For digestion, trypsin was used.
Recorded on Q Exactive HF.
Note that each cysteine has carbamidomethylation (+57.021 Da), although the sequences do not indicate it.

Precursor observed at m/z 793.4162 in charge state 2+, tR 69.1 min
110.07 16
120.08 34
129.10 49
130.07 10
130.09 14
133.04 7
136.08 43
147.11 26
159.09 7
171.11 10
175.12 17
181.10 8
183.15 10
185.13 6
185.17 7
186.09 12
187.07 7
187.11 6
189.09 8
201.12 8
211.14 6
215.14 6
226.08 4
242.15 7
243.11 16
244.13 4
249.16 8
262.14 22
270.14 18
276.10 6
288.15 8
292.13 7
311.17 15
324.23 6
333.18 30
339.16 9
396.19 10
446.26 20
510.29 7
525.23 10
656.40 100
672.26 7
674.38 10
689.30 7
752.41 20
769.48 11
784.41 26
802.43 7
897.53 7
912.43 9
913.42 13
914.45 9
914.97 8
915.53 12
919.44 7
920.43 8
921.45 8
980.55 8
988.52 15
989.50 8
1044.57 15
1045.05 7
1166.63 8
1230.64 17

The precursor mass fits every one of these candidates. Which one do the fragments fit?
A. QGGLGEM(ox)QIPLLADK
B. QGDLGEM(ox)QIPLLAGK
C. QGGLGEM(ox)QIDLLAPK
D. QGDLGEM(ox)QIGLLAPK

QGGLGEM(ox)QIPLLADK (A).

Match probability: 99%
Peaks accounted for: 129.10 = y1-H2O; 130.09 = y1-NH3; 147.11 = y1; 171.11 = int. GL; 183.15 = int. IP-CO; 185.13 = int. LA; 186.09 = b2; 187.07 = int. GE; 211.14 = int. IP; 226.08 = b3-NH3; 242.15 = int. QI; 243.11 = b3; 244.13 = y2-H2O; 262.14 = y2; 276.10 = int. M(ox)Q; 324.23 = int. IPL; 333.18 = y3; 339.16 = b4-NH3; 396.19 = b5-NH3; 446.26 = y4; 510.29 = int. PLLAD; 525.23 = b6-NH3; 656.40 = y6; 672.26 = b7-NH3; 689.30 = b7; 769.48 = y7; 784.41 = parent-H2O^2; 897.53 = y8; 912.43 = b9-H2O; 913.42 = b9-NH3; 1044.57 = y9; 1230.64 = y11